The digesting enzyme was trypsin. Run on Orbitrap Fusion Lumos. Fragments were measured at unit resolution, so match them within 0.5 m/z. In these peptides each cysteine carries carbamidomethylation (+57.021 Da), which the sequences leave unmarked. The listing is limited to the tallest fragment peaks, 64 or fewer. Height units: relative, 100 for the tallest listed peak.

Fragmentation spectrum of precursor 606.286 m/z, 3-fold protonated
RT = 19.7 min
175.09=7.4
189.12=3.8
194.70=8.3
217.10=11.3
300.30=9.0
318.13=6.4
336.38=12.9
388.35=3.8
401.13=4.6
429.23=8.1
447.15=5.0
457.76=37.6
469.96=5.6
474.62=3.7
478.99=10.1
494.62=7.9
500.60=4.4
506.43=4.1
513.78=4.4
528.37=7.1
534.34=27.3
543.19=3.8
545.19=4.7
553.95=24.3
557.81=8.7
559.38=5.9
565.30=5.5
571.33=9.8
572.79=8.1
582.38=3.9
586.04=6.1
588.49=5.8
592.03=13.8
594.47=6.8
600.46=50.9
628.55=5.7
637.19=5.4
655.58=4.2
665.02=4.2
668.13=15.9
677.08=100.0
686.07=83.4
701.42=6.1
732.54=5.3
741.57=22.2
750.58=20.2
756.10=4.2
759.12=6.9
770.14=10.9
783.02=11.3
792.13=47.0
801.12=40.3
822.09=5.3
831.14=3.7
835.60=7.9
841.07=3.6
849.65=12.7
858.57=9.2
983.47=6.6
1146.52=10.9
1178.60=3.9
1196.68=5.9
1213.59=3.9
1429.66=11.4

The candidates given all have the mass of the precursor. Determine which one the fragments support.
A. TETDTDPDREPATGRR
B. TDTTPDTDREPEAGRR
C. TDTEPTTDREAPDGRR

C. Matched b and y ions stand at 9 for A, 13 for B and 19 for C.

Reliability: confident, 99%
Fragment ions:
| m/z | ion |
|---|---|
| 677.08 | y12-H2O(2+) |
| 686.07 | y12(2+) |
| 792.13 | y14-H2O(2+) |
| 801.12 | y14(2+) |
| 457.76 | y12(3+) |
| 534.34 | y14(3+) |
| 741.57 | y13-H2O(2+) |
| 750.58 | y13(2+) |
| 336.38 | y6(2+) |
| 849.65 | y15-H2O(2+) |
| 1429.66 | b13 |
| 217.10 | b2 |
| 1146.52 | b10 |
| 478.99 | y8(2+) |
| 858.57 | y15(2+) |
| 300.30 | b3-H2O |
| 194.70 | y3(2+) |
| 429.23 | b4-H2O |
| 572.79 | y15(3+) |
| 175.09 | y1 |
| 318.13 | b3 |
| 469.96 | y8-H2O(2+) |
| 822.09 | b15(2+) |
| 447.15 | b4 |
| 582.38 | y5-H2O |
| 388.35 | y3 |
| 189.12 | a2 |